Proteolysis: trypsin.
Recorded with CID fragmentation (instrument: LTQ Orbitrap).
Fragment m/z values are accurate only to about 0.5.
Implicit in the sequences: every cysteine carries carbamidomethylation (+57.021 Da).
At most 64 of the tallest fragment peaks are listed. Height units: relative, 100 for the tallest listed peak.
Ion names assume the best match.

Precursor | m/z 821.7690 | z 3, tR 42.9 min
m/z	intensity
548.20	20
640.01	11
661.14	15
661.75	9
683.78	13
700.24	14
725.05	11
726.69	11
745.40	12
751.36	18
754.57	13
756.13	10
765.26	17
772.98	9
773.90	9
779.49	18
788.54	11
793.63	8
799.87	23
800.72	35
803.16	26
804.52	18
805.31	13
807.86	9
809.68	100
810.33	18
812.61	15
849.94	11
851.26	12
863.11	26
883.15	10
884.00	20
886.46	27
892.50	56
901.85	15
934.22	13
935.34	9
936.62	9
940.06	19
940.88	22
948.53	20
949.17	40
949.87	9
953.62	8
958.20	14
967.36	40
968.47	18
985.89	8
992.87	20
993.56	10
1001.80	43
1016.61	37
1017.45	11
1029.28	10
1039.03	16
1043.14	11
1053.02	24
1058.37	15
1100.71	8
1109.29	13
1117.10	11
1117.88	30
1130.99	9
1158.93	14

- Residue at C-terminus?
  K, that is, lysine.

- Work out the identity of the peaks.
  548.20 is y5+, 800.72 is b14++, 1001.80 is b18++

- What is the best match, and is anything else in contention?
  {"ALYQTYEGLKNTFATTLSTNVK": "confident, 99%"}

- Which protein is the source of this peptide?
  Oligopeptidase F (C8U37_10175, A0A2T5IR12), residues 222 to 243.

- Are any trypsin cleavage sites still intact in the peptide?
  1, namely after K10.

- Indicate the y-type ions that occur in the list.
  y5.

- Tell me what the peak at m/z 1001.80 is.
  The ion b18++ accounts for m/z 1001.80: the first 18 residues (ALYQTYEGLKNTFATTLS), charge 2+.